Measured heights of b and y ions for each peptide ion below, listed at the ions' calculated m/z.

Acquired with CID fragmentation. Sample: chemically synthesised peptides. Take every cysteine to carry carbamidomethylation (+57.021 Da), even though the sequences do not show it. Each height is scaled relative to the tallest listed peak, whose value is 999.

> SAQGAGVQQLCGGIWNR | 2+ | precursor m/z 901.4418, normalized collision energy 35
287.14 | 12 b3
289.16 | 82 y2
344.16 | 30 b4
415.19 | 67 b5
472.22 | 32 b6
475.24 | 645 y3
552.27 | 8 y9^2
571.28 | 229 b7
588.33 | 172 y4
616.30 | 34 y10^2
645.35 | 218 y5
694.35 | 14 y12^2
699.34 | 159 b8
702.37 | 822 y6
729.87 | 104 y13^2
758.38 | 370 y14^2
822.41 | 648 y15^2
827.40 | 213 b9
857.93 | 46 y16^2
862.40 | 999 y7
940.48 | 326 b10
975.48 | 581 y8
1100.52 | 340 b11
1103.54 | 575 y9
1157.54 | 113 b12
1214.56 | 213 b13
1231.60 | 908 y10
1327.64 | 573 b14
1330.67 | 149 y11
1387.69 | 553 y12
1458.73 | 59 y13
1513.72 | 220 b15
1515.75 | 181 y14
1627.76 | 130 b16
1643.81 | 2 y15

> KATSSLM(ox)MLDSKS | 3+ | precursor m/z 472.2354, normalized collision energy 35
161.09 | 1 y3^2
200.14 | 10 b2
234.14 | 13 y2
238.13 | 3 b5^2
275.15 | 40 y5^2
294.67 | 19 b6^2
301.19 | 18 b3
321.18 | 56 y3
340.67 | 109 y6^2
368.19 | 324 b7^2
388.22 | 32 b4
414.19 | 220 y7^2
433.71 | 157 b8^2
436.20 | 399 y4
475.25 | 10 b5
490.25 | 178 b9^2
514.24 | 9 y9^2
547.76 | 94 b10^2
549.29 | 149 y5
557.76 | 23 y10^2
588.34 | 185 b6
591.28 | 49 b11^2
608.28 | 20 y11^2
643.80 | 197 y12^2
655.33 | 999 b12^2
680.33 | 306 y6
735.37 | 100 b7
827.36 | 25 y7
866.41 | 73 b8
940.45 | 1 y8
979.50 | 10 b9
1094.52 | 6 b10
1181.55 | 16 b11

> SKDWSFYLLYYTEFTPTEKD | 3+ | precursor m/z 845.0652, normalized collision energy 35
259.12 | 5 b4^2
262.14 | 72 y2
295.15 | 6 y5^2
331.16 | 3 b3
376.17 | 11 b6^2
391.18 | 27 y3
419.20 | 8 y7^2
492.23 | 32 y4
514.25 | 39 b8^2
517.24 | 24 b4
534.25 | 11 y9^2
570.79 | 157 b9^2
589.28 | 975 y5
604.27 | 20 b5
615.78 | 55 y10^2
652.32 | 171 b10^2
690.33 | 595 y6
697.31 | 100 y11^2
733.85 | 105 b11^2
751.34 | 122 b6
753.85 | 56 y12^2
784.38 | 276 b12^2
810.40 | 163 y13^2
837.40 | 97 y7
848.90 | 10 b13^2
891.93 | 107 y14^2
914.40 | 140 b7
922.43 | 325 b14^2
966.44 | 232 y8
972.96 | 999 b15^2
1008.98 | 35 y16^2
1021.48 | 59 b16^2
1027.49 | 103 b8
1067.49 | 207 y9
1072.01 | 51 b17^2
1102.02 | 39 y17^2
1136.53 | 645 b18^2
1140.57 | 169 b9
1159.53 | 15 y18^2
1200.58 | 49 b19^2
1223.58 | 19 y19^2
1230.55 | 141 y10
1303.64 | 54 b10
1393.62 | 62 y11
1466.70 | 24 b11
1506.70 | 6 y12
1567.75 | 6 b12
1696.79 | 6 b13

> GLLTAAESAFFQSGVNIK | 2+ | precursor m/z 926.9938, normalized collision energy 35
374.24 | 326 y3
385.24 | 238 b4
456.28 | 65 b5
473.31 | 114 y4
520.28 | 58 y9^2
527.32 | 16 b6
530.33 | 372 y5
599.32 | 43 y11^2
617.36 | 469 y6
656.36 | 91 b7
699.36 | 27 y13^2
745.42 | 575 y7
785.40 | 241 y15^2
814.43 | 441 b9
892.49 | 788 y8
898.48 | 111 y17^2
961.50 | 199 b10
1039.56 | 999 y9
1108.57 | 346 b11
1110.59 | 358 y10
1197.63 | 440 y11
1236.63 | 252 b12
1323.66 | 624 b13
1326.67 | 178 y12
1380.68 | 147 b14
1397.71 | 192 y13
1468.74 | 25 y14
1479.75 | 501 b15
1569.79 | 38 y15
1593.79 | 190 b16
1706.87 | 560 b17